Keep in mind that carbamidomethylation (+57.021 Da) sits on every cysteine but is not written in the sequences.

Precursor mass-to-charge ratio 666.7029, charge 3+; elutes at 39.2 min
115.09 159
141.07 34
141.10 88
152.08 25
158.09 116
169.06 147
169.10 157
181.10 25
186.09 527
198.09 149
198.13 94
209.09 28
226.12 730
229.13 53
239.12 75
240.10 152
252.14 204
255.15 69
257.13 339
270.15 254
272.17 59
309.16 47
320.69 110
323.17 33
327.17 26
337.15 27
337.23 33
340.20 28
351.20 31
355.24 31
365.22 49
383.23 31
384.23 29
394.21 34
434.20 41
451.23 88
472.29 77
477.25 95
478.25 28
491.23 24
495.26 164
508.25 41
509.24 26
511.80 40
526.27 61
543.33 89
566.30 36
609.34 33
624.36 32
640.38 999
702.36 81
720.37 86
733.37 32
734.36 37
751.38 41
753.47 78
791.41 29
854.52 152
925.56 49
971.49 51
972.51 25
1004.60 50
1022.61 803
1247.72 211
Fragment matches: y2 +PR = 272.17, y4 +SL = 472.29, y5 +A = 543.33, y6 +P = 640.38, y6(2+) = 320.69, y7 +I = 753.47, y8 +T = 854.52, y9 +A = 925.56, y10 +P = 1022.61, y10(2+) = 511.80, y12 +PQ = 1247.72, y12(2+) = 624.36, b2 +NA = 186.09, b3 +A = 257.13, b6 +PAT = 526.27, b8 +PQ = 751.38, y2-NH3 = 255.15, y10-H2O = 1004.60, b2-NH3 = 169.06, b3-H2O = 239.12, b3-NH3 = 240.10, b4-NH3 = 337.15, b6-H2O = 508.25, b6-NH3 = 509.24, b8-H2O = 733.37, b8-NH3 = 734.36, a2 = 158.09, a3 = 229.13, AP-CO internal = 141.10, AP internal = 169.10, PQ-CO internal = 198.13, PQ internal = 226.12, PAT-H2O internal = 252.14, PAT internal = 270.15, TPQ-H2O internal = 309.16, PQP internal = 323.17, TPQ internal = 327.17, PATI internal = 383.23, PQPA internal = 394.21, PQPQ internal = 451.23, PATPQ internal = 495.26
Suggested sequence: NAAPATPQPQPATIPASLPR
Probability correct: 99%
Other candidates: none close
Chemical formula: C88H144N26O27
Intensity explained: 85%
Bond coverage: 12 of 19
Protein match: Docking protein 2 (DOK2, O60496)
Taxon: Homo sapiens
Measured neutral mass: 1997.087 Da
Order not shown by the fragments: N1-A2, P4-T6, P7-Q8, P9-Q10, S17-L18, P19-R20

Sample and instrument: The biological material was derived from Homo sapiens. For digestion, trypsin was used. The experiment used HCD for fragmentation.